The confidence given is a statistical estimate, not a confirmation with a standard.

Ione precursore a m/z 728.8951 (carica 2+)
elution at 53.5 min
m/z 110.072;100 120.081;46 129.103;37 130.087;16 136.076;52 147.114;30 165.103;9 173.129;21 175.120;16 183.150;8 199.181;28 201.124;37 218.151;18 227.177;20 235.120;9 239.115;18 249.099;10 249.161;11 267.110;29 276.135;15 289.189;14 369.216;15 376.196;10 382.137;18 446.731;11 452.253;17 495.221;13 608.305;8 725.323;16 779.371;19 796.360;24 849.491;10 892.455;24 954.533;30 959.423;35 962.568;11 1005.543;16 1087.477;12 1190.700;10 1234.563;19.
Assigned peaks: 110.072 is H immonium, 129.103 is y1-H2O, 130.087 is y1-NH3, 136.076 is Y immonium, 147.114 is y1, 199.181 is internal-IL-CO, 201.124 is y2-NH3, 218.151 is y2, 227.177 is internal-IL, 239.115 is a2, 249.099 is b2-H2O, 267.110 is b2, 289.189 is y3, 382.137 is b3, 446.731 is b8²⁺, 452.253 is y4, 495.221 is b4, 608.305 is b5, 779.371 is b7, 849.491 is y8, 892.455 is b8, 962.568 is y9, 1005.543 is b9
Proposed peptide: HEDILGNLLYAAK - high, 99%
Modifications: none
Calculated mass: 1455.7722 Da
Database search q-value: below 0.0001
Observed mass: 1455.776 Da
Residues the ladder does not order: H1-E2, G6-N7

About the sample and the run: Protein digestion was performed with trypsin. Fragmentation = HCD.